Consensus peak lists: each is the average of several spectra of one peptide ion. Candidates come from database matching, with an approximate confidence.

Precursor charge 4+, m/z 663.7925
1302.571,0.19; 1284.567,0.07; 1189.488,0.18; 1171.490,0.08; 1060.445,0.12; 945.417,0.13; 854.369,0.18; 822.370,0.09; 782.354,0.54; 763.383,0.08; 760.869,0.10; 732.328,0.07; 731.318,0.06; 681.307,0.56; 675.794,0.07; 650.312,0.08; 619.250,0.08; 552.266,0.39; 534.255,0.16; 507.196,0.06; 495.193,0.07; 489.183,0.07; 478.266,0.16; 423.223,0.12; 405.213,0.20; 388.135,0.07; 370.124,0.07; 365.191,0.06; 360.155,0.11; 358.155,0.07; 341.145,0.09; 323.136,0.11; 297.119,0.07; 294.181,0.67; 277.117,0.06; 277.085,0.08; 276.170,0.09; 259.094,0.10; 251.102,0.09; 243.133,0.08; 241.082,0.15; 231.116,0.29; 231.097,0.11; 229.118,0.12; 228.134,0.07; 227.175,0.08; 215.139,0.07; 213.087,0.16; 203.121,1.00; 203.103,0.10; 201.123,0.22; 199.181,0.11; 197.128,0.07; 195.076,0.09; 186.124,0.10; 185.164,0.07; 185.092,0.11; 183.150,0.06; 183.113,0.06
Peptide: M(ox)VEM(ox)GKYDNHLLEDYTEEEFK
Assignment confidence: good
Not ruled out: MVEM(ox)GKYDNH(ox)LLEDYTEEEFK (speculative)
These differ only in where the modification sits.
PTMs: oxidation on M1 and oxidation on M4 | Elemental formula: C115H170N26O42S2 | Share of listed intensity explained: 66% | Bond coverage: 10 of 20 | Source protein: Ribonucleoside-diphosphate reductase 1 subunit alpha (nrdA, P00452) | Position in protein: 109-129 | Taxon: Escherichia coli
Marked peaks under the best match: 294.18: y2 +FK | 423.22: y3 +E | 552.27: y4 +E | 681.31: y5 +E | 782.35: y6 +T | 945.42: y7 +Y | 1060.45: y8 +D | 1189.49: y9 +E | 1302.57: y10 +L | 619.25: b10(2+) | 675.79: b11(2+) +L | 732.33: b12(2+) +L | 854.37: b14(2+) +ED | 276.17: y2-H2O | 405.21: y3-H2O | 534.26: y4-H2O | 1284.57: y10-H2O | 183.11: b2-CH4SO | 186.12: int GK | 199.18: int LL-CO | 201.12: int VE-CO | 203.10: int TE-CO | 213.09: int TE-H2O | 215.14: int LE-CO | 227.18: int LL | 229.12: int VE | 231.10: int TE | 241.08: int EE-H2O | 243.13: int LE | 259.09: int EE | 277.09: int EM(ox) | 277.12: int EF | 358.16: int LED | 365.19: int NHL | 370.12: int EEE-H2O | 388.14: int EEE | 489.18: int TEEE

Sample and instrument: Biological source: Escherichia coli. Fragmentation was carried out by HCD.